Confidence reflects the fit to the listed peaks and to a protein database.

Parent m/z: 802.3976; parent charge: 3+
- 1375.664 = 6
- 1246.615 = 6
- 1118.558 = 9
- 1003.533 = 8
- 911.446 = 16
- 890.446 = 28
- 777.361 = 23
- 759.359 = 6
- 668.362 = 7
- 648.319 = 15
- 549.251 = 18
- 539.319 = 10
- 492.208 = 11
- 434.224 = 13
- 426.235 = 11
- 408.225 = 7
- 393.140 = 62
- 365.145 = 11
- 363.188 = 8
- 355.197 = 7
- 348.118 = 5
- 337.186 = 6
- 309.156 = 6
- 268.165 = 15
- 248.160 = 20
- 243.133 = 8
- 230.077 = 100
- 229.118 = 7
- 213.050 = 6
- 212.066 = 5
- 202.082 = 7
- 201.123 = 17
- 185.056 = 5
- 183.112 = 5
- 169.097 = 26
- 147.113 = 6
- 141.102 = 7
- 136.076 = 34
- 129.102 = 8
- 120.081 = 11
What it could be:
* DNYVPAVSALEQDIIEVDADTK (almost certain)
Modified residues: none; Precursor mass error: +2.7 ppm; Share of listed intensity explained: 88%; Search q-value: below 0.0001; Protein's organism: Drosophila melanogaster
Fragment annotation: b2 230.077; b3 393.140; imm. Y 136.076; y8 890.446; int PA 169.097; y7 777.361; y2 248.160; y5 549.251; int DI-CO 201.123; int VPA 268.165; y6 648.319; y4 434.224; b4 492.208; a3 365.145; int PAVSA 426.235; int PAVSAL 539.319; y10 1118.558; y3 363.188; y1-H2O 129.102; y9 1003.533; int LE 243.133; int DI 229.118; int PA-CO 141.102; int PAVS 355.197; a2 202.082; y1 147.113; y12 1375.664; b2-NH3 213.050; b7 759.359; y11 1246.615; b2-H2O 212.066

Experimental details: The origin of the sample is Drosophila melanogaster. The protease used was trypsin. The measurements used Q Exactive as the mass spectrometer and HCD for fragmentation.